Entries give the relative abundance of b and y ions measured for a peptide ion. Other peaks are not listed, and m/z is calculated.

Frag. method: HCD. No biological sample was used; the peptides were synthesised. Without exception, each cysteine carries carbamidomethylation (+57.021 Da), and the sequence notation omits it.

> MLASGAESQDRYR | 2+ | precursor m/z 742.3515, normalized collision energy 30
175.119 (I=35) (y1)
245.132 (I=56) (b2)
316.169 (I=15) (b3)
338.182 (I=21) (y2)
412.704 (I=20) (y6++)
494.283 (I=100) (y3)
531.260 (I=10) (b6)
541.255 (I=17) (y9++)
584.771 (I=22) (y10++)
620.289 (I=37) (y11++)
660.302 (I=9) (b7)
676.831 (I=20) (y12++)
824.401 (I=9) (y6)
990.420 (I=21) (b10)
1309.584 (I=13) (b12)

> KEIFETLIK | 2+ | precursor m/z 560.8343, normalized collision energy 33
147.113 (I=100) (y1)
258.145 (I=21) (b2)
260.197 (I=62) (y2)
371.229 (I=25) (b3)
373.281 (I=16) (y3)
374.697 (I=2) (b6++)
375.723 (I=2) (y6++)
474.329 (I=25) (y4)
518.297 (I=7) (b4)
603.371 (I=20) (y5)
647.340 (I=15) (b5)
748.388 (I=31) (b6)
750.440 (I=57) (y6)
861.472 (I=71) (b7)
863.524 (I=81) (y7)
974.556 (I=37) (b8)
992.566 (I=77) (y8)

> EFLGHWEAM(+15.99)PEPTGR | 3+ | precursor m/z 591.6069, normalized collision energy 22
215.624 (I=3) (y4++)
277.118 (I=6) (b2)
328.672 (I=45) (y6++)
402.189 (I=11) (y7++)
430.241 (I=65) (y4)
437.708 (I=1) (y8++)
485.725 (I=6) (b8++)
559.242 (I=28) (b9++)
656.336 (I=100) (y6)
663.798 (I=1) (y11++)
672.290 (I=8) (b11++)
692.309 (I=7) (y12++)
748.851 (I=13) (y13++)
770.362 (I=1) (b6)
803.372 (I=2) (y7)
899.405 (I=4) (b7)
970.442 (I=12) (b8)
1117.477 (I=18) (b9)

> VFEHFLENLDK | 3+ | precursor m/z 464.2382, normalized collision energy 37
147.113 (I=74) (y1)
247.144 (I=7) (b2)
262.140 (I=100) (y2)
375.224 (I=31) (y3)
376.187 (I=1) (b3)
489.267 (I=46) (y4)
508.264 (I=58) (y8++)
513.246 (I=10) (b4)
572.785 (I=2) (y9++)
618.309 (I=40) (y5)
646.320 (I=12) (y10++)
660.314 (I=7) (b5)
731.393 (I=58) (y6)
773.398 (I=3) (b6)
878.462 (I=70) (y7)
902.441 (I=2) (b7)
1015.521 (I=15) (y8)

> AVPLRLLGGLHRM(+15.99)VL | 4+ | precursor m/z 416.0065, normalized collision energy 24
132.102 (I=3) (y1)
171.113 (I=8) (b2)
231.170 (I=1) (y2)
336.187 (I=2) (y5++)
392.729 (I=1) (y6++)
465.287 (I=3) (y12+++)
497.638 (I=100) (y13+++)
530.661 (I=1) (y14+++)
534.307 (I=1) (y4)
671.366 (I=1) (y5)
697.427 (I=1) (y12++)
820.540 (I=1) (b8)